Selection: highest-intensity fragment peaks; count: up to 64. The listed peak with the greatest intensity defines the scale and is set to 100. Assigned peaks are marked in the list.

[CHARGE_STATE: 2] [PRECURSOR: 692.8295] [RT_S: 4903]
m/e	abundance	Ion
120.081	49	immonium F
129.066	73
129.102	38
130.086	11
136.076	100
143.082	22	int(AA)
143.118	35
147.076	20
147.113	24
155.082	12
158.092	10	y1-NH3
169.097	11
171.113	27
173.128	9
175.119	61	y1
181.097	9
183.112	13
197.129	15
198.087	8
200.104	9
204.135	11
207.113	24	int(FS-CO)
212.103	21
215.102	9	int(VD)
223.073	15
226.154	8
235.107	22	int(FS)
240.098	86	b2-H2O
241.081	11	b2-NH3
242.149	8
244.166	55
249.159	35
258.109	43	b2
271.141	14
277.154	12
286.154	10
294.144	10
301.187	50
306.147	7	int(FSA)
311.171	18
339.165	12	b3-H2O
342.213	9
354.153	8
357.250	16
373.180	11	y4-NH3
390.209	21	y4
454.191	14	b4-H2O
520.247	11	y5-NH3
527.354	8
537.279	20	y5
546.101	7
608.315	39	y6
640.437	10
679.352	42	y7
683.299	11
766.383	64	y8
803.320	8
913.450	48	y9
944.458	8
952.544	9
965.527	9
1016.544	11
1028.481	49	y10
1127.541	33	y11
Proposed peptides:
  EQVDFSAAFGSAR - 99%
Formula: C60H89N17O21
Mass error: +1.8 ppm
Share of listed intensity explained: 47%
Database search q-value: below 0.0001
Source protein: Universal stress protein (uspG1, B4EX84)
Taxon: Proteus mirabilis
Neutral mass: 1383.644 Da
Residues the ladder does not order: E1-Q2, G10-A12

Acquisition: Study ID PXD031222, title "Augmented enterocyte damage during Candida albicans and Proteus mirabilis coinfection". Species listed for the study: Candida albicans and Proteus mirabilis HI4320. Digestion was done with trypsin. Note that the instrument was Q Exactive HF.